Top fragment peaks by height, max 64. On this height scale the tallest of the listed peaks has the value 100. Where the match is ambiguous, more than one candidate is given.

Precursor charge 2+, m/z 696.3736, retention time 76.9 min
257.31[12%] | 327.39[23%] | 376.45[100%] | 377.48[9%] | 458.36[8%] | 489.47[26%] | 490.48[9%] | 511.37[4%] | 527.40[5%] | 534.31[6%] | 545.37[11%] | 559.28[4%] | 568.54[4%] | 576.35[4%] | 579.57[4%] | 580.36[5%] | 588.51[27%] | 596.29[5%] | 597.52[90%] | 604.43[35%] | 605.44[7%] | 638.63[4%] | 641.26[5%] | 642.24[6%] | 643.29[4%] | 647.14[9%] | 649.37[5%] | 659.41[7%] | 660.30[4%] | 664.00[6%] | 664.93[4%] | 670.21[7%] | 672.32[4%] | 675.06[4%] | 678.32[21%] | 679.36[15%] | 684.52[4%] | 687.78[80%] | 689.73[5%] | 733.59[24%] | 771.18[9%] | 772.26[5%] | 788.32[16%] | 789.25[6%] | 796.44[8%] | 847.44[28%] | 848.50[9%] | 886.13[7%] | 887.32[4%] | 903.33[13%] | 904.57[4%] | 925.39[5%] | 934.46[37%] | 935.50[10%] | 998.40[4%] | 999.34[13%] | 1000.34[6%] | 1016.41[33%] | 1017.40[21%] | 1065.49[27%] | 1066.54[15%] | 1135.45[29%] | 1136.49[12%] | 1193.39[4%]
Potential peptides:
1. VVQMSNEDIK[+229.1629] 0.99
Mods: a TMT 6/10/11-plex tag on K10
Calculated monoisotopic mass: 1390.7329 Da
Mass error: -0.2 ppm
Explained intensity: 76%
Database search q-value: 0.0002
From protein: Ephrin type-A receptor 2 (Epha2, Q03145)
Position in protein: 937-946
Protein's organism: Mus musculus
Observed mass: 1390.733 Da
Order taken from the database: none
Peak assignments: 327.39 is b(3) | 376.45 is y(1) | 377.48 is y(1) isotope | 458.36 is b(4) | 489.47 is y(2) | 490.48 is y(2) isotope | 527.40 is b(5)-H2O | 545.37 is b(5) | 588.51 is y(8)-H2O(2+) | 597.52 is y(8)(2+) | 604.43 is y(3) | 605.44 is y(3) isotope | 641.26 is b(6)-H2O | 642.24 is b(6)-NH3 | 647.14 is y(9)(2+) | 659.41 is b(6) | 687.78 is prec-H2O(2+) | 733.59 is y(4) | 788.32 is b(7) | 789.25 is b(7) isotope | 847.44 is y(5) | 848.50 is y(5) isotope | 903.33 is b(8) | 934.46 is y(6) | 935.50 is y(6) isotope | 998.40 is b(9)-H2O | 999.34 is b(9)-NH3 | 1000.34 is b(9)-NH3 isotope | 1016.41 is b(9) | 1017.40 is b(9) isotope | 1065.49 is y(7) | 1066.54 is y(7) isotope

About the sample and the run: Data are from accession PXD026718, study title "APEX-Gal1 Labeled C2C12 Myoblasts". The origin of the sample is Mus musculus. Recorded for this sample: strain: C2C12; material: myoblast cells; treatment: APEX-galectin-1 proximity labeling; extract: streptavidin enrichment of biotinylated proteins. Protein digestion was performed with trypsin. MS/MS on Orbitrap Fusion, fragmentation by CID. Fragment tolerance: 0.5 m/z.